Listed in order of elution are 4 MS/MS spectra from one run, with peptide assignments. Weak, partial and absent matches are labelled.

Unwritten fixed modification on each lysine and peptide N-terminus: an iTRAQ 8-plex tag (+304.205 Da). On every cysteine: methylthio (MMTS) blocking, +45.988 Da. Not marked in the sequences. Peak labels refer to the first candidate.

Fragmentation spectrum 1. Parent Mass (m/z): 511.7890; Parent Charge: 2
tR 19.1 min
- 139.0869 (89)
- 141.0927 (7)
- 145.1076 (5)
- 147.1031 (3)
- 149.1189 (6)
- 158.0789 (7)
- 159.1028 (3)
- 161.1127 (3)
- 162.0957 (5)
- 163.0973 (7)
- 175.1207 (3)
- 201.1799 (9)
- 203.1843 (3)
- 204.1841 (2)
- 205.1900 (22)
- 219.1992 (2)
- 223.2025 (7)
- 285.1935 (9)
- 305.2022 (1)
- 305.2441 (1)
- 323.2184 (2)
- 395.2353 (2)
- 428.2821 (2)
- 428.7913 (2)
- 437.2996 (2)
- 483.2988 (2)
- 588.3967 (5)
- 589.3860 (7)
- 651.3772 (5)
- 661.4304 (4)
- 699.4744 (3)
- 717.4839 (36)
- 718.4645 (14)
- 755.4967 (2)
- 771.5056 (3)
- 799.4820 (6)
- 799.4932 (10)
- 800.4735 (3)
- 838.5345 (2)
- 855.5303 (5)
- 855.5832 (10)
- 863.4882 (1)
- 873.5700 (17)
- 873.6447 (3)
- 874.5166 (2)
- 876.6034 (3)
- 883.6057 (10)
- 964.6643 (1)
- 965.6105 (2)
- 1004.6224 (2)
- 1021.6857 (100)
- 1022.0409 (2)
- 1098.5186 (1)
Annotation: none made
Peptide: none found

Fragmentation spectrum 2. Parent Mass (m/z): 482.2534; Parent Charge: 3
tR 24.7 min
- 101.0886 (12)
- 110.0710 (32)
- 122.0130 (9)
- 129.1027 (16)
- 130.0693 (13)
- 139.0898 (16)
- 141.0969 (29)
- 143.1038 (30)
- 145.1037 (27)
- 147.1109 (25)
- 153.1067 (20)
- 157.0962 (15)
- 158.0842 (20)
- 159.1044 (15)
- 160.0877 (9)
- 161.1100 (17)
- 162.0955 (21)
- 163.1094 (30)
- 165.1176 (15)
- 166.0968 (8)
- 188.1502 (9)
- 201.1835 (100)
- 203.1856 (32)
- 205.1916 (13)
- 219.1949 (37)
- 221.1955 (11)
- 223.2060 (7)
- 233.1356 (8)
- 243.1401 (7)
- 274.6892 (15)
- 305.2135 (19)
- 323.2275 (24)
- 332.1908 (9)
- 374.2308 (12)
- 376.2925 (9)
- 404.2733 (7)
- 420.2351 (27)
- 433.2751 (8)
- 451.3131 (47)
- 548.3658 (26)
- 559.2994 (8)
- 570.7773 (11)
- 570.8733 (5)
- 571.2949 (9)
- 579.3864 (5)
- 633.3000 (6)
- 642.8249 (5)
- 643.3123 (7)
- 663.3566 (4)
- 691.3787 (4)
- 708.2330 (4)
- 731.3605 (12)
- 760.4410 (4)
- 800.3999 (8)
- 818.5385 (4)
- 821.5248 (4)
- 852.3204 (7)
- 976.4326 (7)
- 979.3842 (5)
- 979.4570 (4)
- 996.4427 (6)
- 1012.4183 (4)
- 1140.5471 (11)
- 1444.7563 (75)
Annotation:
451.3131 → y1 +K
548.3658 → y2 +P
274.6892 → y2^2+
420.2351 → b1 +D
731.3605 → b4-NH3
Peptide: DRDGCPK
Posterior probability: 55%
Not ruled out: something else 45%

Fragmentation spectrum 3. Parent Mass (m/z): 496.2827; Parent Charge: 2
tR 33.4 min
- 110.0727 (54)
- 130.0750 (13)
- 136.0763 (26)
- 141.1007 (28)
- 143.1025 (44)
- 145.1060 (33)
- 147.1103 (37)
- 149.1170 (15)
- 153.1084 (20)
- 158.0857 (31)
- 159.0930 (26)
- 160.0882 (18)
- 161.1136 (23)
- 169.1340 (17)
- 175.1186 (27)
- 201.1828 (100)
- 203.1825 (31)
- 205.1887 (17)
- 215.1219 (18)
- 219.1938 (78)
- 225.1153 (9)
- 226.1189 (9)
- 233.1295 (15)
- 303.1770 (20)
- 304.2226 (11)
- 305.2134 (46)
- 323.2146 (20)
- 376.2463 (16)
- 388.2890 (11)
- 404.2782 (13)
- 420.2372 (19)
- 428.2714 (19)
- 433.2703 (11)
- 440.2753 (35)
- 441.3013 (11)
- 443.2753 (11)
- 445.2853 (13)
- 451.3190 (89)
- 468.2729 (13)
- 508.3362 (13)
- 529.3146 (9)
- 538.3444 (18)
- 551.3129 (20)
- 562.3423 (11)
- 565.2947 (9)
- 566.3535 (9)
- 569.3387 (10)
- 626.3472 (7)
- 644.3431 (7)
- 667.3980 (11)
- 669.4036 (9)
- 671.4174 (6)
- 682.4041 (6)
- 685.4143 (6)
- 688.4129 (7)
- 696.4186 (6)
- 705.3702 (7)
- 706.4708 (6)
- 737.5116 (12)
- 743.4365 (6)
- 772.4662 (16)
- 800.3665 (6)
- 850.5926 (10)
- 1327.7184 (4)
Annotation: none made
Peptide: unidentified

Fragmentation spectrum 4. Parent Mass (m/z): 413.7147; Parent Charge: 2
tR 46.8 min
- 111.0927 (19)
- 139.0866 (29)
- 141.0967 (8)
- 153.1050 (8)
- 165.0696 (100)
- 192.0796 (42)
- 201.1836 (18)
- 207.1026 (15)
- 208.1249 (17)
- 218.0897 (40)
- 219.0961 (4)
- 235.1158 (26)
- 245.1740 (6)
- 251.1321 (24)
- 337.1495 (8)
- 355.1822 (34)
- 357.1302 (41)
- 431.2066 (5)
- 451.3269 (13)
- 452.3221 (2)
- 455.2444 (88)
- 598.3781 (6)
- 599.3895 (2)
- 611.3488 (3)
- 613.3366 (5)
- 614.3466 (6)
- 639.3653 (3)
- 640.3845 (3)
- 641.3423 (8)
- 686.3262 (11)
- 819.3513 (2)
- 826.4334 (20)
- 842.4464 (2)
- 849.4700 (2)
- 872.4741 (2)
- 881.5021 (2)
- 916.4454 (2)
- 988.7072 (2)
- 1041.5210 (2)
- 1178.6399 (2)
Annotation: none made
Peptide: unassigned

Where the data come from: The material is from Homo sapiens. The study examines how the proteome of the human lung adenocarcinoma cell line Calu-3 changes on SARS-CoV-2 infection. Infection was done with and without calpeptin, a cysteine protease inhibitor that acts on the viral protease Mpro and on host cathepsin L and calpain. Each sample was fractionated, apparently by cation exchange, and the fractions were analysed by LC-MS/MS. Experimental condition: strain: Calu-3; material: cells. Protein digestion was performed with trypsin. For these measurements the instrument was TripleTOF 5600.